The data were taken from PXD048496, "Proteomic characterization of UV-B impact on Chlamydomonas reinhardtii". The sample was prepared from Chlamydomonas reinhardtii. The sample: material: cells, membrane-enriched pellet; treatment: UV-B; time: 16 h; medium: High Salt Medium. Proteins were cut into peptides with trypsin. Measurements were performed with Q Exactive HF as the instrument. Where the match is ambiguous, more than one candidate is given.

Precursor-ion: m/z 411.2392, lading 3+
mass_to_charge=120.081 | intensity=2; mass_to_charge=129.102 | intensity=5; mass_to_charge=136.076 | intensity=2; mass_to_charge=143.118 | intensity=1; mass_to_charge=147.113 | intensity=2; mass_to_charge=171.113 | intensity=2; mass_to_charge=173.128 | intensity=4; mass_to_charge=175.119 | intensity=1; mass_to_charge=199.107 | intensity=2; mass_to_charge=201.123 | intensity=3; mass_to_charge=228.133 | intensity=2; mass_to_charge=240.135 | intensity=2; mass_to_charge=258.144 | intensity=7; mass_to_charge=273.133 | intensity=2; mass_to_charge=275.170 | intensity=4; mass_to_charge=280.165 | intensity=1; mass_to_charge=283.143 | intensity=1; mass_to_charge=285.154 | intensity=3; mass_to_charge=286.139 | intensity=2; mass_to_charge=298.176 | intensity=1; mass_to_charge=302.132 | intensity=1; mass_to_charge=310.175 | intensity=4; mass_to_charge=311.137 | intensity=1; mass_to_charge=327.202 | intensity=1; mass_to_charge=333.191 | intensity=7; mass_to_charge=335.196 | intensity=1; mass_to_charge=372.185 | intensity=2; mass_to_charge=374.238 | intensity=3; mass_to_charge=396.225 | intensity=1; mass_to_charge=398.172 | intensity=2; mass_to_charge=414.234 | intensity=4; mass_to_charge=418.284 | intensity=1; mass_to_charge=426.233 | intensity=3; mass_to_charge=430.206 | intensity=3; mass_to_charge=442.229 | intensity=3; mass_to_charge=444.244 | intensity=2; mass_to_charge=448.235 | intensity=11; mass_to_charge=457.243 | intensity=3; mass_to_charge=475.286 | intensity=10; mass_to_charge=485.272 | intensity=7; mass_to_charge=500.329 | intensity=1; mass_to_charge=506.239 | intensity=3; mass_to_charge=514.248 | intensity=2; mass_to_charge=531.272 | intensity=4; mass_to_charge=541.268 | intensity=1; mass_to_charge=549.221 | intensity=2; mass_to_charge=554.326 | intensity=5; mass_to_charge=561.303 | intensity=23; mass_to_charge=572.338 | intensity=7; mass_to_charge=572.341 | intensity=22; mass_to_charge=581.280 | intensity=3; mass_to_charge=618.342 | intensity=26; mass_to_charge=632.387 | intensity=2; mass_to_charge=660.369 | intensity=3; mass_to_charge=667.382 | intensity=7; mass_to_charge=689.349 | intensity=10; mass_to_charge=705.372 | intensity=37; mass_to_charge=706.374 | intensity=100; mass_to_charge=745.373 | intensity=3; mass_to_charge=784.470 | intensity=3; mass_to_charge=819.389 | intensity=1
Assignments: 147.11 y1+ +K | 275.17 y2+ +Q | 374.24 y3+ +V | 475.29 y4+ +T | 572.34 y5+ +P | 333.19 b3+ +FKG | 561.30 b5+ +LD | 660.37 b6+ +V | 129.10 y1-H2O+ | 258.14 y2-NH3+ | 554.33 y5-H2O+ | 327.20 y6-H2O++ | 280.17 int. VPT-H2O | 286.14 int. GLD | 298.18 int. VPT | 414.23 int. KGLD | 426.23 int. PTVQ | 120.08 immonium F
Peptide candidates:
- FKGLDVPTVQK (firm, 99%)
PTMs: none; Chemical formula: C57H94N14O16; Calculated monoisotopic mass: 1230.6972 Da; Precursor error: -1.2 ppm; Intensity explained: 27%; Cleavages seen: 7 of 10; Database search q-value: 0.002; Protein match: Uncharacterized protein (CHLRE_06g272850v5, A8HVP7); Protein positions: 63-73; Species: Chlamydomonas reinhardtii; Measured neutral mass: 1230.696 Da